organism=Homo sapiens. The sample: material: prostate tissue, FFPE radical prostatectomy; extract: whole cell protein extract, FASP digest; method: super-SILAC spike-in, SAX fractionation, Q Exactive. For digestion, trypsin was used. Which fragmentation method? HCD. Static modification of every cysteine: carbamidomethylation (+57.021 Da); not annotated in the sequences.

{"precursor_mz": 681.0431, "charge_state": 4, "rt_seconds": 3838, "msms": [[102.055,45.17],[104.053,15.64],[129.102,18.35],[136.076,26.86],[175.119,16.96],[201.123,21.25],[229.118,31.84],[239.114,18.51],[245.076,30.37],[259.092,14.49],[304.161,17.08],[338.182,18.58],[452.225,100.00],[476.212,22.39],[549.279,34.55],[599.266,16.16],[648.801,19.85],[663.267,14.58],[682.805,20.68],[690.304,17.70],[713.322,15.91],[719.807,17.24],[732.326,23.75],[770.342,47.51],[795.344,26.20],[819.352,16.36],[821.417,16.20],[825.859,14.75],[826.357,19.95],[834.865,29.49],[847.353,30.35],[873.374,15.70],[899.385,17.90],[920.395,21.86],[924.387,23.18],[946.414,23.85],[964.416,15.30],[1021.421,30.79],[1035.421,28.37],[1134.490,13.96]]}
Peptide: THVNPMDEEENEVNHVN(deam)GEQENR
Posterior probability: 98%
Next best: none close
Mods: deamidation on N17; Formula: C108H165N35O46S; Matched intensity: 74%; Protein: WD repeat-containing protein 48 (WDR48, Q8TAF3); Location: 477-499; Protein's organism: Homo sapiens; Order taken from the database: T1-H2, N14-H15, G18-N22
Labelled peaks: b4 = 452.225, y13++ = 770.342, E immonium = 102.055, b5 = 549.279, int. EV = 229.118, y17++ = 1021.421, int. DE = 245.076, y7 = 847.353, y14++ = 834.865, b9-H2O = 1035.421, b7 = 795.344, y8 = 946.414, y6 = 732.326, b8 = 924.387, int. EV-CO = 201.123, y14-NH3++ = 826.357, y11++ = 648.801, b3 = 338.182, b2 = 239.114, y15++ = 899.385, y1 = 175.119, y10++ = 599.266, y12++ = 713.322, M immonium = 104.053, y14-H2O++ = 825.859, int. EE = 259.092